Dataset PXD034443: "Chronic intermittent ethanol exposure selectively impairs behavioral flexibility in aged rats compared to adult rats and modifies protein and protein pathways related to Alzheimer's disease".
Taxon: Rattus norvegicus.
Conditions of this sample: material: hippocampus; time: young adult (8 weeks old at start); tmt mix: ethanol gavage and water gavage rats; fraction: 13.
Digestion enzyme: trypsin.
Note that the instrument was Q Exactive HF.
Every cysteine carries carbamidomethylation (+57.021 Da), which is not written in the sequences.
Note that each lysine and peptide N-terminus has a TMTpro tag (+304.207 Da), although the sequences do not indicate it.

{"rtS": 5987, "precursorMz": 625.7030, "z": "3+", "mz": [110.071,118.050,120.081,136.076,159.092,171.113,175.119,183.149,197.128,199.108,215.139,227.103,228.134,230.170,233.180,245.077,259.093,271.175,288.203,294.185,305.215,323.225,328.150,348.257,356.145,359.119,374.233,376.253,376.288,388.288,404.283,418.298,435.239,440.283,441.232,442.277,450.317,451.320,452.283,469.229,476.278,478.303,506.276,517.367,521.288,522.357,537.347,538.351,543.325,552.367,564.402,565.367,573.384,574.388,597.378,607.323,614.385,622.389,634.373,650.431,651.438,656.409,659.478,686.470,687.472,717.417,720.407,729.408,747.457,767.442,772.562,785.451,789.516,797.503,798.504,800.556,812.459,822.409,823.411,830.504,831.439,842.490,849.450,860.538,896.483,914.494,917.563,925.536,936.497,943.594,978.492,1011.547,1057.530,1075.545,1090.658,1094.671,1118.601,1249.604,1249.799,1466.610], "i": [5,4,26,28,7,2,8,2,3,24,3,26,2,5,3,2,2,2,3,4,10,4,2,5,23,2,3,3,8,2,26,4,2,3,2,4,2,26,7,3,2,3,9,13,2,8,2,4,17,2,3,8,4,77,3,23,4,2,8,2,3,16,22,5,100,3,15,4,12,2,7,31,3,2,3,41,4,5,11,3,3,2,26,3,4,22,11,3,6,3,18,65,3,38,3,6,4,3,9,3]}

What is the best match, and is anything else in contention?
1. VLGLLPEEITAM[+15.9949]LR, probability 99%

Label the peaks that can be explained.
| m/z | ion |
|---|---|
| 171.113 | LG internal |
| 175.119 | y1 |
| 197.128 | IT-H2O internal |
| 199.108 | PE-CO internal |
| 215.139 | IT internal |
| 227.103 | PE internal |
| 259.093 | EE internal |
| 271.175 | y2-NH3 |
| 288.203 | y2 |
| 305.215 | tag ion |
| 356.145 | PEE internal |
| 376.288 | a1 |
| 404.283 | b1 |
| 435.239 | y3 |
| 442.277 | y4-CH4SO |
| 469.229 | LPEE internal |
| 506.276 | y4 |
| 517.367 | b2 |
| 543.325 | y5-CH4SO |
| 574.388 | b3 |
| 607.323 | y5 |
| 656.409 | y6-CH4SO |
| 659.478 | a4 |
| 687.472 | b4 |
| 720.407 | y6 |
| 772.562 | a5 |
| 785.451 | y7-CH4SO |
| 800.556 | b5 |
| 831.439 | y7-H2O |
| 849.450 | y7 |
| 914.494 | y8-CH4SO |
| 978.492 | y8 |
| 1011.547 | y9-CH4SO |
| 1057.530 | y9-H2O |
| 1075.545 | y9 |

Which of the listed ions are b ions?
b1, b2, b3, b4 and b5.

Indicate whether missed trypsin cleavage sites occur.
It has none.